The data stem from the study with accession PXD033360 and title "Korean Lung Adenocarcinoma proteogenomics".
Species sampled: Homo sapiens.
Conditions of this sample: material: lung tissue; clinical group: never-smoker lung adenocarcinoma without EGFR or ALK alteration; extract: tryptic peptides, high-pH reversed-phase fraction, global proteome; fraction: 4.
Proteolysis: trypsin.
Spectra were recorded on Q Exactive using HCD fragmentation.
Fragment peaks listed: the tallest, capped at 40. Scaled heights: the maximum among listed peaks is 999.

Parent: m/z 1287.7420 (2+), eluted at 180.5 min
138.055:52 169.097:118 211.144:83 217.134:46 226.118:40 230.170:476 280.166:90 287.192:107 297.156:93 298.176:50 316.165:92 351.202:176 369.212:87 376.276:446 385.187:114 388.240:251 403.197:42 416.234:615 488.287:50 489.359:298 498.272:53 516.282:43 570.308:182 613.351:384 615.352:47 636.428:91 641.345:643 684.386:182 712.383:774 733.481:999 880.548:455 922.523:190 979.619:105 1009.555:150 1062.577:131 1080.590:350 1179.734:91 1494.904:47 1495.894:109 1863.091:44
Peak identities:
y1 +K(tmt)	376.276
y2 +L	489.359
y3 +F	636.428
y4 +P	733.481
y5 +F	880.548
y6 +V	979.619
y8 +SL	1179.734
y11 +PAF	1494.904
y15	1863.091
b1 +(tmt)-G	287.192
b2 +E	416.234
b4 +PG	570.308
b5 +A	641.345
b6 +A	712.383
b8 +PL	922.523
b9 +S	1009.555
b10 +A	1080.590
b10-H2O	1062.577
a2	388.240
a5	613.351
a6	684.386
internal AP	169.097
internal PL	211.144
internal PGA	226.118
internal PLS-H2O	280.166
internal PGAA	297.156
internal PLS	298.176
internal PAF	316.165
internal APLS	369.212
internal PAFS	403.197
internal PAFSL	516.282
internal PAFSLV	615.352
tag ion	230.170
Peptide matches: {"(tmt)-GEPGAAPLSAPAFSLVFPFLK(tmt)": 0.99}
Theoretical neutral mass: 2573.4663 Da
Share of listed intensity explained: 93%
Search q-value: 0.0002
Protein's organism: Homo sapiens
Precursor neutral mass: 2573.469 Da